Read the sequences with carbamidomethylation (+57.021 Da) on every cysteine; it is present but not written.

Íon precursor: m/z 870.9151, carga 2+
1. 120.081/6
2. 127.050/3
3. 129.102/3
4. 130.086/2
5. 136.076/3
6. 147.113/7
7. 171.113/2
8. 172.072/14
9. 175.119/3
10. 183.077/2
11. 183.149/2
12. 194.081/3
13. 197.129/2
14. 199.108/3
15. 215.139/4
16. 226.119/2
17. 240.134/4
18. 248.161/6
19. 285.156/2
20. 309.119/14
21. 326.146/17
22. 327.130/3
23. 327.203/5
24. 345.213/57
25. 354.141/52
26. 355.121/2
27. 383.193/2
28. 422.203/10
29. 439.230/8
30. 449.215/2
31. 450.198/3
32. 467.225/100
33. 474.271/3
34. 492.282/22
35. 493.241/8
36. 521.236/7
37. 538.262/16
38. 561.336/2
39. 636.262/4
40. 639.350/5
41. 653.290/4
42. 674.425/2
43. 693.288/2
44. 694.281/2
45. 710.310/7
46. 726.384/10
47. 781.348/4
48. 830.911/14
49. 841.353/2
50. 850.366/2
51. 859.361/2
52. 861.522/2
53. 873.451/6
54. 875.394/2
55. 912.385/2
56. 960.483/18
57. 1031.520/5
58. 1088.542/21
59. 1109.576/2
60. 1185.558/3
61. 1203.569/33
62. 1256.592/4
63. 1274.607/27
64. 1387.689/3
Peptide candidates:
1. [Gln->pyro-Glu]-QAGNLADGASFSFFPTK [high]
PTMs: cyclisation to pyroglutamate on the N-terminus; Calculated monoisotopic mass: 1739.8155 Da; Explained intensity: 84%; Bonds covered: 14 of 16; Precursor neutral mass: 1739.816 Da
Labelled peaks:
120.081  imm F
129.102  y1-H2O
130.086  y1-NH3
147.113  y1
171.113  internal PT-CO
172.072  internal GN
183.077  b2
199.108  internal PT
248.161  y2
285.156  internal GNL
326.146  a4
327.203  y3-H2O
345.213  y3
354.141  b4
439.230  a5
449.215  b5-H2O
450.198  b5-NH3
467.225  b5
474.271  y4-H2O
492.282  y4
521.236  b6-NH3
538.262  b6
636.262  b7-NH3
639.350  y5
653.290  b7
693.288  b8-NH3
710.310  b8
726.384  y6
781.348  b9
850.366  b10-H2O
873.451  y7
960.483  y8
1031.520  y9
1088.542  y10
1185.558  y11-H2O
1203.569  y11
1256.592  y12-H2O
1274.607  y12
1387.689  y13

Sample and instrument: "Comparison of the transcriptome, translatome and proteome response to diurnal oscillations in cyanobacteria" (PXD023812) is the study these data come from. Source organism: Synechocystis sp. PCC 6803 substr. GT-I. The sample: strain: PCC 6803 substrain GT-I; material: cells; medium: BG-11; setting: turbidostat photobioreactor, artificial day-night light regime, 7% CO2. Protease used: trypsin. Tandem mass spectra were obtained on Q Exactive HF by means of HCD fragmentation.